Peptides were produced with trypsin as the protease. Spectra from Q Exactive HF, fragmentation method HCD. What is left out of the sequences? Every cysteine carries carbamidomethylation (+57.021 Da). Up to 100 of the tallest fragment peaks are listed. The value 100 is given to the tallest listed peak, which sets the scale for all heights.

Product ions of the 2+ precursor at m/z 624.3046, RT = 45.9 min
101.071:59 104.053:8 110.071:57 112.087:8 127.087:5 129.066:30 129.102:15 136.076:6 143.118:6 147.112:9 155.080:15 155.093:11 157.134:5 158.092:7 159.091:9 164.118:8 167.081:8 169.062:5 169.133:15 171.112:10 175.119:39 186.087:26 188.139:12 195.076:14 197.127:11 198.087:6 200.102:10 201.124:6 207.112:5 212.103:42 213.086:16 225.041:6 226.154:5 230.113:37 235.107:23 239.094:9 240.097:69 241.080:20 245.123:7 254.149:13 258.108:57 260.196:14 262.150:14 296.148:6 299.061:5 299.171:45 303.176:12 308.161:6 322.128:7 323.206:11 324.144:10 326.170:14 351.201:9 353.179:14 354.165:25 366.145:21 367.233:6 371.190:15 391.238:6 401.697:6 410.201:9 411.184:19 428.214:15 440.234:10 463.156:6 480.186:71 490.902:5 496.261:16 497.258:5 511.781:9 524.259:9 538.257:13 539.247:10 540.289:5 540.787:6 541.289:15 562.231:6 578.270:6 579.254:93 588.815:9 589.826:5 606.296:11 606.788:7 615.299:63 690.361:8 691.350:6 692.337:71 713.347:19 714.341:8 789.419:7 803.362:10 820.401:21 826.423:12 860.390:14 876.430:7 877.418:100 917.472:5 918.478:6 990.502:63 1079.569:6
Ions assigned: no assignments
Top hit: unidentified
Measured neutral mass: 1246.595 Da